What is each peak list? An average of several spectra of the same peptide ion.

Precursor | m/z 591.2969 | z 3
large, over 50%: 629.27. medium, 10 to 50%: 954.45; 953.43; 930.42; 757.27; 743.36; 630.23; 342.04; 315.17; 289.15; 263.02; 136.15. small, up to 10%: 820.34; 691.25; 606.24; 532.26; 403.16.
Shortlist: {"FDFSHGKPVQPEDLR": "99%"}
Elemental formula: C80H118N22O24
Intensity explained: 75%
Cleavages seen: 7 of 14
Explained peaks: 263.02 (b2) | 315.17 (y5++) | 403.16 (y3) | 532.26 (y4) | 606.24 (a5) | 629.27 (y5) | 630.23 (y5 isotope) | 691.25 (b6) | 757.27 (y6) | 953.43 (y8) | 954.45 (y8 isotope)

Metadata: Sample from Zea mays. Fragmentation: HCD. Expect fragment mass errors of up to 0.5 m/z.